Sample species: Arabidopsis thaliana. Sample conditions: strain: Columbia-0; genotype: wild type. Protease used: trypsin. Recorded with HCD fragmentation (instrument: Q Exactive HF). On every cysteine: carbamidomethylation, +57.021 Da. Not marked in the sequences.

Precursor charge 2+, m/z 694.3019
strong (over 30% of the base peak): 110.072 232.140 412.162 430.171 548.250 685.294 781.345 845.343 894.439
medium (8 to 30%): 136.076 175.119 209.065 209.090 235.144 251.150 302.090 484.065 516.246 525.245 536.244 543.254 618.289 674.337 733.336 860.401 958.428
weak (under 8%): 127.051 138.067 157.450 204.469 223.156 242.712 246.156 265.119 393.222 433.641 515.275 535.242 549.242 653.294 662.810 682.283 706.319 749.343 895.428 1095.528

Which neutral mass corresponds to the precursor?
That works out to 1386.589 Da: (m/z − 1.00728) × 2.

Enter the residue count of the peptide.
It has 11 residues.

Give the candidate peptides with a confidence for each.
EYHIYM[+15.9949]TSDGR
Conf.: confident, 99%

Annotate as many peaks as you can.
110.072: Imm-H
136.076: Imm-Y
175.119: y1
223.156: int. HI-CO
232.140: y2
251.150: int. HI
265.119: a2
412.162: b3-H2O
430.171: b3
516.246: y9-CH4SO^2
525.245: b4-H2O
535.242: y5
543.254: b4
548.250: y9^2
682.283: y6
685.294: precursor-H2O^2
706.319: b5
781.345: y7-CH4SO
845.343: y7
958.428: y8

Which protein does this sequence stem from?
Aspartate aminotransferase 3, chloroplastic (ASP3, P46644), residues 413 to 423 (other genes whose proteins hold it: 1).

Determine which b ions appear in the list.
b3, b4 and b5.

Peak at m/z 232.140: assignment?
What appears at m/z 232.140 is y2, namely the last 2 residues (GR), charge 1+.